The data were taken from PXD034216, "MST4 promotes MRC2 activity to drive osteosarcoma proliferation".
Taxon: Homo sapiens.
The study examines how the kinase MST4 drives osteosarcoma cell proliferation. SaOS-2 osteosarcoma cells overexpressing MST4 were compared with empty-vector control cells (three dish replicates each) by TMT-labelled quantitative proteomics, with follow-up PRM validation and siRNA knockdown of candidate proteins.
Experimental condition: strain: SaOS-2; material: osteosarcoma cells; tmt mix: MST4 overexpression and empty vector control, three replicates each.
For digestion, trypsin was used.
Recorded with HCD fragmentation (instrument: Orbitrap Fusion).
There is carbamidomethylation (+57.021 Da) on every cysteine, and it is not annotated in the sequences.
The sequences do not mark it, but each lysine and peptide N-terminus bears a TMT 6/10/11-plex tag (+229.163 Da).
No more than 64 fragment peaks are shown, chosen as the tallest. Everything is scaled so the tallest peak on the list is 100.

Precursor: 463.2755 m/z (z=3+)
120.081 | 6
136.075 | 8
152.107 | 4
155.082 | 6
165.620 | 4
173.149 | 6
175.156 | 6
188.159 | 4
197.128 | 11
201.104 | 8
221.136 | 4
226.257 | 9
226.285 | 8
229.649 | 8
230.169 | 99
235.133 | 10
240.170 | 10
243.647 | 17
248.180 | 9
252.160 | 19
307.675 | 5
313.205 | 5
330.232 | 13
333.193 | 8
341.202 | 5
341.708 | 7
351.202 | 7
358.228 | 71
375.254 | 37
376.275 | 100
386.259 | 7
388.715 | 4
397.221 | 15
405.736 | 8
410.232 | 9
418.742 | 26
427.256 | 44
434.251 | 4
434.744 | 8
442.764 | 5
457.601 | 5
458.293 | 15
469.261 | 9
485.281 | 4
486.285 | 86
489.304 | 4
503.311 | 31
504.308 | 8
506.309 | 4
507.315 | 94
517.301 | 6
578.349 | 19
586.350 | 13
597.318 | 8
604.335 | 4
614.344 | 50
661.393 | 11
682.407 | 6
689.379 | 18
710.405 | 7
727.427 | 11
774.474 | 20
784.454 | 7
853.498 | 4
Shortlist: {"QQQLT[Dehydrated]AMK": 0.90}
PTMs: dehydration on T5
Elemental formula: C55[13C]8H108N14[15N]2O16S
Monoisotopic mass: 1386.8059 Da
Error: -0.9 ppm
Bond coverage: 7 of 7
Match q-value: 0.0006
Neutral mass: 1386.805 Da
Order not shown by the fragments: none
Peak annotations: 155.08 (int T[Dehydrated]A), 197.13 (int LT[Dehydrated]), 230.17 (tag ion), 330.23 (a1), 358.23 (b1), 376.28 (y1), 442.76 (y6-H2O^2), 457.60 (precursor-NH3^3), 458.29 (a2), 469.26 (b2-NH3), 486.29 (b2), 489.30 (y2-H2O), 507.32 (y2), 578.35 (y3), 586.35 (a3), 597.32 (b3-NH3), 614.34 (b3), 661.39 (y4), 710.41 (b4-NH3), 727.43 (b4), 774.47 (y5)